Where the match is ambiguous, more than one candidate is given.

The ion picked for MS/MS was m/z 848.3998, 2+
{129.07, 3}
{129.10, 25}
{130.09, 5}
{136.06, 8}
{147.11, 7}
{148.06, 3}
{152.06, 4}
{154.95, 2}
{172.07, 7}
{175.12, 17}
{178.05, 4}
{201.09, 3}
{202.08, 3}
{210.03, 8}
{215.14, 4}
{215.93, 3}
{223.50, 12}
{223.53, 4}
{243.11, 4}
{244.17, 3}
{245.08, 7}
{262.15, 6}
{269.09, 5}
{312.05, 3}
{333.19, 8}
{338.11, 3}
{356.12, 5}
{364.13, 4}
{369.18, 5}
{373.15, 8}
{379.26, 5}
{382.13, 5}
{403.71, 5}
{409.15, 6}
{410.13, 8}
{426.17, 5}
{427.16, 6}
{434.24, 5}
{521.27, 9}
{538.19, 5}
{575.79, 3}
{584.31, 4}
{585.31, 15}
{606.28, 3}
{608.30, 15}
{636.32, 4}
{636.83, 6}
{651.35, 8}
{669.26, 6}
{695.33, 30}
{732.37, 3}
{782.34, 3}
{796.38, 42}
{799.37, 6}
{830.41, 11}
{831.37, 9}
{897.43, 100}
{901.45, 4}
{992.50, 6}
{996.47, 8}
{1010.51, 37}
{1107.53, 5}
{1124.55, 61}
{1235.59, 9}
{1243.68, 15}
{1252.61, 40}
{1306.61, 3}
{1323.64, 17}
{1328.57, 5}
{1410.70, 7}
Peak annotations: y1 175.12 | y2 262.15 | y3 333.19 | y4 434.24 | y5 521.27 | y6 608.30 | y7 695.33 | y8 796.38 | y9 897.43 | y10 1010.51 | y11 1124.55 | y12 1252.61 | y13 1323.64 | y14 1410.70 | b2 172.07 | b4 373.15 | b8 799.37 | y10-H2O 992.50 | y11-NH3 1107.53 | y12-NH3 1235.59 | y13-NH3 1306.61 | b3-NH3 269.09 | b4-NH3 356.12 | b5-H2O 426.17 | b5-NH3 427.16 | b7-NH3 669.26 | b8-NH3 782.34 | int(NS) 202.08 | int(LT) 215.14 | int(QN) 243.11
Possible peptides: {"GNNSAQNLTTSSSTASR": 0.99}
Modifications: none
Molecular formula: C64H110N24O30
Backbone bonds with an ion: 15 of 16
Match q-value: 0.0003
Species: Saccharomyces cerevisiae
Observed mass: 1694.785 Da
Residues whose order the peaks leave open: G1-N2

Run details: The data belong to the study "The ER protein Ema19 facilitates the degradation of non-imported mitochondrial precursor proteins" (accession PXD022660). The study covers Chlamydomonas reinhardtii and Saccharomyces cerevisiae. The study asks how the ER membrane protein Ema19 affects the fate of mitochondrial precursor proteins that fail to be imported in yeast. The sample: material: cell lysate; medium: full medium with 2% glucose; extract: GFP-Trap co-immunoprecipitation, on-bead tryptic digest. For digestion, trypsin was used. Instrument of acquisition: Q Exactive HF. The peak lists were processed by MaxQuant, which moves fragments of known charge to their 1+ m/z.